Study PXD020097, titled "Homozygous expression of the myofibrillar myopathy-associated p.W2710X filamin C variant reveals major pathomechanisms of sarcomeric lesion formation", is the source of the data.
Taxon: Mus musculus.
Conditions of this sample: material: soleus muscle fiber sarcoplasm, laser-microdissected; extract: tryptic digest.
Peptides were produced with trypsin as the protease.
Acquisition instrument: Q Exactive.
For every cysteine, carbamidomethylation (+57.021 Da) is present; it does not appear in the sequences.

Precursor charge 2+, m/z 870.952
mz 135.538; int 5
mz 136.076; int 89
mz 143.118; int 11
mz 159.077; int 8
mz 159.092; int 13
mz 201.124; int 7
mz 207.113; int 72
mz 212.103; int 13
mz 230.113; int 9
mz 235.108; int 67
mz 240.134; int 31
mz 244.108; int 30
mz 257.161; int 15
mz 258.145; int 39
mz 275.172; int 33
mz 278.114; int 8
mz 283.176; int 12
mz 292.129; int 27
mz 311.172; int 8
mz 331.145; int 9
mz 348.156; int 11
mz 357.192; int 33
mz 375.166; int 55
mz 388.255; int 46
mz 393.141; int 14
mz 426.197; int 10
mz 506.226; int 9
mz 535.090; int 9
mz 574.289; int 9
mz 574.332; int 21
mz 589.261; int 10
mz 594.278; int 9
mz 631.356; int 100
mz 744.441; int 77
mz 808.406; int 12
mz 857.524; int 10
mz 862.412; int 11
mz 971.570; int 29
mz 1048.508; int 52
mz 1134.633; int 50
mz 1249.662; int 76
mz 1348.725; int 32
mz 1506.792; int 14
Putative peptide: YAGTVDYNILGWLQK
Match probability: 99%
Modifications: none
Chemical formula: C82H121N19O23
Monoisotopic mass: 1739.8883 Da
Bond coverage: 12 of 14
Protein match: Myosin-7 (Myh7, Q91Z83)
Neutral mass: 1739.889 Da
Peptide ends: one end was not made by the enzyme
Interpreted peaks: 136.08 -> immonium Y, 159.08 -> internal GT, 159.09 -> immonium W, 201.12 -> internal TV, 207.11 -> a2, 212.10 -> internal AGT-18, 230.11 -> internal AGT, 235.11 -> b2, 244.11 -> internal GW, 257.16 -> y2-18, 258.15 -> y2-17, 275.17 -> y2, 278.11 -> internal YN, 292.13 -> b3, 357.19 -> internal LGW, 375.17 -> b4-18, 388.26 -> y3, 393.14 -> internal DYN, 506.23 -> internal DYNI, 574.33 -> y4, 589.26 -> b6-18, 631.36 -> y5, 744.44 -> y6, 857.52 -> y7, 971.57 -> y8, 1134.63 -> y9, 1249.66 -> y10, 1348.73 -> y11, 1506.79 -> y13